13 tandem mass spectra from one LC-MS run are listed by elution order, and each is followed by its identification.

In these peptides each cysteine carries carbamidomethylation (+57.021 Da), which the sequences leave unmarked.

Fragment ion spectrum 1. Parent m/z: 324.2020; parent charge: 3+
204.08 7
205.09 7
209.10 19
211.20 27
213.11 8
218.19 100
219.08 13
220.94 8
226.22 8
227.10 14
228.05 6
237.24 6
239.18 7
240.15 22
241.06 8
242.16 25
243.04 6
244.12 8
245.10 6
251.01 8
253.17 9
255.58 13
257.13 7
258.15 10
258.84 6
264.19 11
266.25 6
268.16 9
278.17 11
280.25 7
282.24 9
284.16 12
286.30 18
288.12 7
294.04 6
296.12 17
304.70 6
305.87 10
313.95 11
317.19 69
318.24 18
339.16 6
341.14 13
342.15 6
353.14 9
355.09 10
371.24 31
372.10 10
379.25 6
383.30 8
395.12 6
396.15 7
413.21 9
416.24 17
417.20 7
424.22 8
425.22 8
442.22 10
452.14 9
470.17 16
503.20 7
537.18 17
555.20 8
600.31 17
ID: LKEPSVVAK (99%)
Precursor error: -1.8 ppm | Intensity explained: 36% | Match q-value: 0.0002
Interpreted peaks: 218.19 [y2] | 317.19 [y3] | 371.24 [b3] | 242.16 [b2] | 416.24 [y4] | 600.31 [y6] | 278.17 [b5++] | 372.10 [b3 M+1] | 555.20 [b5] | 503.20 [y5] | 417.20 [y4 M+1]

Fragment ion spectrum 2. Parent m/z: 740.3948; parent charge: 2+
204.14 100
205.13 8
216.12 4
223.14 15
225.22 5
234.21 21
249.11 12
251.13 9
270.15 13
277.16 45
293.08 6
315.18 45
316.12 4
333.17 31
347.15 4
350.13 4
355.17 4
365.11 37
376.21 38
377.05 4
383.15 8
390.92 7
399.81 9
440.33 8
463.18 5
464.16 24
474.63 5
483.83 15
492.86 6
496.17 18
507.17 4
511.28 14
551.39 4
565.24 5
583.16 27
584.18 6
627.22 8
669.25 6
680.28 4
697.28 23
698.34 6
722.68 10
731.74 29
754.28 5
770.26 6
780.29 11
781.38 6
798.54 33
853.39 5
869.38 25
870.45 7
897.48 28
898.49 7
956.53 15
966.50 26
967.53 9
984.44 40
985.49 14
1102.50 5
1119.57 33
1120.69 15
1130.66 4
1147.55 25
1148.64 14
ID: RLLQGETVSYEGK (99%)
Precursor error: +1.4 ppm | Intensity explained: 53% | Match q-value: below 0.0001
Interpreted peaks: 204.14 [y2] | 984.44 [b9] | 365.11 [b3-H2O] | 798.54 [b7] | 333.17 [y3] | 897.48 [b8] | 583.16 [y5] | 966.50 [b9-H2O] | 1147.55 [b10] | 697.28 [b6] | 496.17 [y4] | 956.53 [a9] | 511.28 [b4] | 985.49 [b9 M+1] | 1148.64 [b10 M+1] | 270.15 [b2] | 780.29 [b7-H2O] | 399.81 [b7++] | 383.15 [b3] | 898.49 [b8 M+1] | 698.34 [b6 M+1] | 584.18 [y5 M+1] | 565.24 [y5-H2O] | 680.28 [b6-NH3] | 355.17 [a3] | 1130.66 [b10-NH3] | 551.39 [b5-NH3]

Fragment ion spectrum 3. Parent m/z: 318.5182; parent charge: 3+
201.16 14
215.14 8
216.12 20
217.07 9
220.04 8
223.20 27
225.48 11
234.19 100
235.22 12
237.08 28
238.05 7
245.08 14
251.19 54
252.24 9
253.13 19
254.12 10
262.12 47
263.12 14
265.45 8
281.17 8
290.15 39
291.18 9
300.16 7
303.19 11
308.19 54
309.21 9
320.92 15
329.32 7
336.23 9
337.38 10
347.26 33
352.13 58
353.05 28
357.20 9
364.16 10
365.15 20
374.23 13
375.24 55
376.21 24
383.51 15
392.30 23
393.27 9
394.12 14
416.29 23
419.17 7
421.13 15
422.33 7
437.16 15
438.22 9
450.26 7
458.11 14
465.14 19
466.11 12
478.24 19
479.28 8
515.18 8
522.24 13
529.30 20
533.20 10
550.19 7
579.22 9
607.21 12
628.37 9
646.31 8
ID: GLHLGELSK (99%)
Precursor error: -1.5 ppm | Intensity explained: 31% | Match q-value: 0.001
Interpreted peaks: 234.19 [y2] | 308.19 [b3] | 262.12 [y7+++] | 290.15 [b3-H2O] | 347.26 [y3] | 392.30 [y7++] | 216.12 [y2-H2O] | 478.24 [b5] | 646.31 [y6] | 479.28 [b5 M+1] | 329.32 [y3-H2O]

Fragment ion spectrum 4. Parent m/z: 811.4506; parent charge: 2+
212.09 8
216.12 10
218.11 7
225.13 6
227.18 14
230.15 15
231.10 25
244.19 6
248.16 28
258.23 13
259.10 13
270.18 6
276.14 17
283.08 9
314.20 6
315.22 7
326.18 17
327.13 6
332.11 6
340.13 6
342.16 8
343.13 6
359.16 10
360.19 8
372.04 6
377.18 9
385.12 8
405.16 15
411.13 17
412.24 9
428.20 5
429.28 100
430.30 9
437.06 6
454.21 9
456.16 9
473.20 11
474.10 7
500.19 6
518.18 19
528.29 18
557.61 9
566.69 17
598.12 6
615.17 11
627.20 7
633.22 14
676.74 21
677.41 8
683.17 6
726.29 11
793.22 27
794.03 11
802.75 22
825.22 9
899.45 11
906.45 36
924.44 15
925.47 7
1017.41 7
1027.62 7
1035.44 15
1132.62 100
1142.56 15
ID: GIVPIDQSGQVVPNAK (99%)
Precursor error: +1.9 ppm | Intensity explained: 27% | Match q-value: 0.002
Interpreted peaks: 429.28 [y4] | 802.75 [p-H2O++] | 528.29 [y5] | 411.13 [y4-H2O] | 1142.56 [y11] | 726.29 [y14++] | 899.45 [y9] | 430.30 [y4 M+1] | 218.11 [y2] | 1027.62 [y10] | 627.20 [y6] | 315.22 [y3-NH3] | 332.11 [y3] | 270.18 [b3] | 314.20 [y3-H2O]

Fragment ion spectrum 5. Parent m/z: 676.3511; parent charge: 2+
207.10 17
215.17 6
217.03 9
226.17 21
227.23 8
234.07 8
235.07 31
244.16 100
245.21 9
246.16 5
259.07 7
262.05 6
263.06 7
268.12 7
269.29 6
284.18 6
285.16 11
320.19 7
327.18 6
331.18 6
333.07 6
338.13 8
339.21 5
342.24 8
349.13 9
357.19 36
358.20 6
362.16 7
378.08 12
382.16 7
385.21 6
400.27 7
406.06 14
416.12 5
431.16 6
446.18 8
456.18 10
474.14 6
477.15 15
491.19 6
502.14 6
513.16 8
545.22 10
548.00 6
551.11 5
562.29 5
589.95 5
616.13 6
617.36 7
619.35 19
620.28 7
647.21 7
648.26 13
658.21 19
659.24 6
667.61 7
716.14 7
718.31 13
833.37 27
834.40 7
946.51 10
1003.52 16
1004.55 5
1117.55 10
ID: M(+15.99)SNGLDVYVLPK (99%)
Precursor error: +1.7 ppm | Intensity explained: 58% | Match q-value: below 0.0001
Interpreted peaks: 244.16 [y2] | 357.19 [y3] | 235.07 [b2] | 833.37 [y7] | 226.17 [y2-H2O] | 619.35 [y5] | 207.10 [a2] | 1003.52 [y9] | 406.06 [b4] | 718.31 [y6] | 378.08 [a4] | 1117.55 [y10] | 946.51 [y8] | 456.18 [y4] | 349.13 [b3] | 217.03 [b2-H2O] | 620.28 [y5 M+1] | 834.40 [y7 M+1] | 502.14 [b5-NH3] | 331.18 [b3-H2O] | 491.19 [a5] | 358.20 [y3 M+1] | 616.13 [b6-H2O] | 1004.55 [y9 M+1]

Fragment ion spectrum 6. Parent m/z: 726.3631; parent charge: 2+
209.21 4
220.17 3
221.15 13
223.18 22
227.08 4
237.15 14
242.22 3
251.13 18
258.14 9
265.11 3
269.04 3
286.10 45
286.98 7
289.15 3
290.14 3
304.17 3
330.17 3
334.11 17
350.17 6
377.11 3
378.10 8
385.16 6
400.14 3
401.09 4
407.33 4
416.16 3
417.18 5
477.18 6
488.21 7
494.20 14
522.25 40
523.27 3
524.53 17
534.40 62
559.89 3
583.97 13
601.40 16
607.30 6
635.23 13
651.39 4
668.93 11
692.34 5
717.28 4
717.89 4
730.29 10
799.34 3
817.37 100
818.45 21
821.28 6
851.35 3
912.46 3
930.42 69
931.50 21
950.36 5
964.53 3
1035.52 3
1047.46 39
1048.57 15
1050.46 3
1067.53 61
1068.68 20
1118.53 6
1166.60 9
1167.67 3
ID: YGLAPEEFEAAVR (90%)
Precursor error: +1.7 ppm | Intensity explained: 16% | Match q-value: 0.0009
Interpreted peaks: 1047.46 [y9] | 334.11 [b3] | 524.53 [y9++] | 1048.57 [y9 M+1] | 221.15 [b2] | 1118.53 [y10] | 821.28 [y7] | 692.34 [y6] | 950.36 [y8] | 717.28 [p-H2O++] | 416.16 [y4] | 559.89 [y10++] | 377.11 [a4]

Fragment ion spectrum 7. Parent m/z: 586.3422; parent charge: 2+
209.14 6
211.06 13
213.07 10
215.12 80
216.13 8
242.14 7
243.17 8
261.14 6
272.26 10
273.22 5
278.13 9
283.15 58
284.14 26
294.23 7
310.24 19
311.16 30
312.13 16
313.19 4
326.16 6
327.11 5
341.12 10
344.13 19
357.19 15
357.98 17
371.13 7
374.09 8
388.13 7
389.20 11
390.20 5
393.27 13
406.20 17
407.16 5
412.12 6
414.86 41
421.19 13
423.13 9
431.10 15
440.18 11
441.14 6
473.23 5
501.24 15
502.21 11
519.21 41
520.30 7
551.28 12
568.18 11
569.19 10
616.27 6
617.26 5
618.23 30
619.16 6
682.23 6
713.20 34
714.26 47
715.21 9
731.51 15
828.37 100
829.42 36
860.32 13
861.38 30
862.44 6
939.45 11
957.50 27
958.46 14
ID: TLEPIVLQMK (99%)
Precursor error: +1.4 ppm | Intensity explained: 48% | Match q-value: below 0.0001
Interpreted peaks: 828.37 [y7] | 215.12 [b2] | 519.21 [y4] | 414.86 [y7++] | 829.42 [y7 M+1] | 618.23 [y5] | 957.50 [y8] | 344.13 [b3] | 406.20 [y3] | 501.24 [y4-H2O] | 731.51 [y6] | 958.46 [y8 M+1] | 939.45 [y8-H2O] | 389.20 [y3-NH3] | 278.13 [y2] | 423.13 [b4-H2O] | 388.13 [y3-H2O] | 520.30 [y4 M+1] | 326.16 [b3-H2O] | 619.16 [y5 M+1] | 261.14 [y2-NH3] | 407.16 [y3 M+1]

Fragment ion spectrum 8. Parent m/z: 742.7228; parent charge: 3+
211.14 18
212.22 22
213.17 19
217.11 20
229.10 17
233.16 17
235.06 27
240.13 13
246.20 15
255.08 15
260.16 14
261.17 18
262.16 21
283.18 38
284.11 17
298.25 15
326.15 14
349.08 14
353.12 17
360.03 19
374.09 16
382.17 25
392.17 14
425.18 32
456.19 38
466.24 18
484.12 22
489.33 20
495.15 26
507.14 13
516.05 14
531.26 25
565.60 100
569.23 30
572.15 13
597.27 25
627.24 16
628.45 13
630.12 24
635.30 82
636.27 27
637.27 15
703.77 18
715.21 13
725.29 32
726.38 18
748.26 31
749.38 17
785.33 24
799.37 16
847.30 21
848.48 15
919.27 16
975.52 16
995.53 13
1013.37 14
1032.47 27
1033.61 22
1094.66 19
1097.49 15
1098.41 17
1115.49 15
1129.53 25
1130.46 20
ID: EKVEMIFGYPGGAVLPIYDK (90%)
Precursor error: +1.1 ppm | Intensity explained: 33% | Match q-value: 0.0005
Interpreted peaks: 565.60 [y11++] | 635.30 [y5] | 425.18 [y3] | 748.26 [y6] | 636.27 [y5 M+1] | 1032.47 [y10] | 1129.53 [y11] | 1033.61 [y10 M+1] | 262.16 [y2] | 847.30 [y7] | 1130.46 [y11 M+1] | 749.38 [y6 M+1] | 975.52 [y9] | 1097.49 [b9] | 240.13 [b2-H2O]

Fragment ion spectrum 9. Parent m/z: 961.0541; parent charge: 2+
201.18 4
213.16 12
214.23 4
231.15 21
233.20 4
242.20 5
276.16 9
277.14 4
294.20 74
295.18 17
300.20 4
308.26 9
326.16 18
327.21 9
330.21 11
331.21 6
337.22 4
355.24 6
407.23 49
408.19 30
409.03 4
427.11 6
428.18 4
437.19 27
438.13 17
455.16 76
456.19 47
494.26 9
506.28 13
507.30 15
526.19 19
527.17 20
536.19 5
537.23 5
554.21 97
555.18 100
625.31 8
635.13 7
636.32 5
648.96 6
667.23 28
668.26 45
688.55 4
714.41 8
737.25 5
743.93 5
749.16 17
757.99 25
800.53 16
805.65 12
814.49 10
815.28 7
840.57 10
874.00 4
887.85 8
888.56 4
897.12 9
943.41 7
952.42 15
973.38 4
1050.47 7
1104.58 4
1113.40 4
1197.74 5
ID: KLLGEFERPLLMSIFK (99%)
Precursor error: +1.5 ppm | Intensity explained: 23% | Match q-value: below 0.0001
Interpreted peaks: 294.20 [y2] | 407.23 [y3] | 757.99 [b13++] | 800.53 [b7-NH3] | 814.49 [b14++] | 840.57 [y14++] | 276.16 [y2-H2O] | 897.12 [y15++] | 494.26 [y4] | 625.31 [y5] | 355.24 [b3] | 242.20 [b2] | 1104.58 [y9] | 688.55 [b6] | 337.22 [b3-H2O] | 973.38 [b8]

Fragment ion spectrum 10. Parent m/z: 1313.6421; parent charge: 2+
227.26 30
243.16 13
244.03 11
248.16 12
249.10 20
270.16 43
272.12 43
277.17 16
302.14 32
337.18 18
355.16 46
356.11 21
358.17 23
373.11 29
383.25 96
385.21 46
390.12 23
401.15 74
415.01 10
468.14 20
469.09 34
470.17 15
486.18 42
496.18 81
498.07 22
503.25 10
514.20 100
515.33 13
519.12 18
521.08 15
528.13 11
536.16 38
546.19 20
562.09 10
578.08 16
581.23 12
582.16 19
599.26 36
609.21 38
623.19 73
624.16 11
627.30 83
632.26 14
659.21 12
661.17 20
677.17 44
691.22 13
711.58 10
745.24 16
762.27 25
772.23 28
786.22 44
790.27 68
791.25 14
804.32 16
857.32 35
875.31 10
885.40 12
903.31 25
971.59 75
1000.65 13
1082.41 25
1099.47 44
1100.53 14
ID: EDGVLIYIGDEPLLQNAYSCQTK (99%)
Precursor error: +2.4 ppm | Intensity explained: 52% | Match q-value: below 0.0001
Interpreted peaks: 514.20 [b5] | 627.30 [b6] | 496.18 [b5-H2O] | 401.15 [b4] | 623.19 [y5] | 790.27 [b7] | 1099.47 [y9] | 786.22 [y6] | 486.18 [a5] | 609.21 [b6-H2O] | 536.16 [y4] | 599.26 [a6] | 857.32 [y7] | 302.14 [b3] | 373.11 [a4] | 762.27 [a7] | 1082.41 [y9-NH3] | 903.31 [b8] | 358.17 [y3-H2O] | 791.25 [b7 M+1] | 1100.53 [y9 M+1] | 515.33 [b5 M+1] | 1000.65 [y17++] | 248.16 [y2] | 885.40 [b8-H2O] | 624.16 [y5 M+1]

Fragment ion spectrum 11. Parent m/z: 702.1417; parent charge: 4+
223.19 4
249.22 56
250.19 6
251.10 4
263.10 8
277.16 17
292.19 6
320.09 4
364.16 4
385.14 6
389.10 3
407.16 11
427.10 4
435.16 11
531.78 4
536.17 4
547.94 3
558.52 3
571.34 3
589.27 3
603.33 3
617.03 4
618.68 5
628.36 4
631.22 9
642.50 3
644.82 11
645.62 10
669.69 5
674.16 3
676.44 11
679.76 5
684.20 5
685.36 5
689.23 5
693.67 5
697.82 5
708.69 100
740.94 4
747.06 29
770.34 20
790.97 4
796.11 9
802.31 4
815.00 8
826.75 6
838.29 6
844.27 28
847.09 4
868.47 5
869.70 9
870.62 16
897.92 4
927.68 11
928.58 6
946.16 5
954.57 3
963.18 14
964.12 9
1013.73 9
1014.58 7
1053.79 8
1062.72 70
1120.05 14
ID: LYSGFDPTADSLHIGHLLPILTLRR (99%)
Precursor error: +1.4 ppm | Intensity explained: 50% | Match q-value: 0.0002
Interpreted peaks: 708.69 [y19+++] | 249.22 [a2] | 747.06 [y20+++] | 770.34 [y13++] | 277.16 [b2] | 1120.05 [y20++] | 963.18 [y17++] | 644.82 [y11++] | 435.16 [y7++] | 676.44 [y18+++] | 927.68 [y16++] | 796.11 [y21+++] | 1013.73 [y18++] | 815.00 [y22+++] | 826.75 [y14++] | 868.47 [y7] | 364.16 [b3]

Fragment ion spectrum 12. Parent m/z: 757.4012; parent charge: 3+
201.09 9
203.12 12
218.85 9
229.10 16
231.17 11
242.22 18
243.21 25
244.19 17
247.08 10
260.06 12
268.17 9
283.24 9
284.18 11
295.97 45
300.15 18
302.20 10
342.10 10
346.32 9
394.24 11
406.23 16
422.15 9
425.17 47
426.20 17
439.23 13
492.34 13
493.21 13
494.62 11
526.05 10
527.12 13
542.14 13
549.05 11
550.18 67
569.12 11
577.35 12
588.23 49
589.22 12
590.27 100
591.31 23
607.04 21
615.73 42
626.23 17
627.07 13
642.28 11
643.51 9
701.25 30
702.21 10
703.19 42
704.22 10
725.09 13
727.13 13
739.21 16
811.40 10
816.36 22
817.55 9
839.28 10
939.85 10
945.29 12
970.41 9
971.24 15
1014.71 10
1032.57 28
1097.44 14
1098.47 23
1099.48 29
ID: (-17.03)-QALEYLVQGGPVSEILPNGFR (99%)
Precursor error: +3.3 ppm | Intensity explained: 41% | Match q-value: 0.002
Interpreted peaks: 590.27 [y5] | 588.23 [b5] | 425.17 [b4] | 295.97 [b3 or y5++] | 703.19 [y6] | 701.25 [b6] | 1032.57 [y9] | 591.31 [y5 M+1] | 816.36 [y7] | 426.20 [b4 M+1] | 493.21 [y4] | 589.22 [b5 M+1] | 702.21 [b6 M+1] | 704.22 [y6 M+1] | 247.08 [y4++] | 817.55 [y7 M+1] | 268.17 [a3]

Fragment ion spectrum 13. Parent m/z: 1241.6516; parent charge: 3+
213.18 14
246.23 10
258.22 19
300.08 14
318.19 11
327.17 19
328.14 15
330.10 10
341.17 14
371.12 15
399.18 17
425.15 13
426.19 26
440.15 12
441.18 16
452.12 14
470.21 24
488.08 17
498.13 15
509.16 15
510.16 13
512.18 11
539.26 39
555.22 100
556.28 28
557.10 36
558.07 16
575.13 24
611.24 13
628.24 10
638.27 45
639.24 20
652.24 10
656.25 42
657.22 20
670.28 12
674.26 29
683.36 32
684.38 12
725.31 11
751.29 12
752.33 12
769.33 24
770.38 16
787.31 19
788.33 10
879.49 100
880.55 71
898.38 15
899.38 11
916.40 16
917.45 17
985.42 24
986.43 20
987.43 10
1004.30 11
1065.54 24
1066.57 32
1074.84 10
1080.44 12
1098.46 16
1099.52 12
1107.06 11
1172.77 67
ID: SAVTESVLESIISPVTM(+15.99)SEFLEEYWPVKPLVAR (90%)
Precursor error: +4.4 ppm | Intensity explained: 52% | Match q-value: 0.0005
Interpreted peaks: 879.49 [y8] | 555.22 [y5] | 880.55 [y8 M+1] | 656.25 [b7-H2O] | 557.10 [b6-H2O] | 683.36 [y6] | 674.26 [b7] | 556.28 [y5 M+1] | 1065.54 [y9] | 985.42 [b10-H2O] | 769.33 [b8-H2O] | 575.13 [b6] | 657.22 [b7-H2O M+1] | 787.31 [b8] | 488.08 [b5] | 1098.46 [b11-H2O] | 916.40 [b9] | 558.07 [b6-H2O M+1] | 441.18 [y4-NH3] | 898.38 [b9-H2O] | 684.38 [y6 M+1] | 440.15 [y4-H2O or y8++] | 1099.52 [b11-H2O M+1] | 899.38 [b9-H2O M+1] | 788.33 [b8 M+1]

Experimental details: Material from Bacillus subtilis subsp. subtilis NCIB 3610 = ATCC 6051 = DSM 10 was analysed. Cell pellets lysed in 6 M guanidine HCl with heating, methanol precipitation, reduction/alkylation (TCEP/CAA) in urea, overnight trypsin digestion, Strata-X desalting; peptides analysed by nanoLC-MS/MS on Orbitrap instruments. Sample conditions: strain: NCIB 3610; material: pellicle biofilm cells; time: 32 h. Proteolysis: trypsin. Frag. method: HCD. MS2 resolution: low (0.5 m/z tolerance).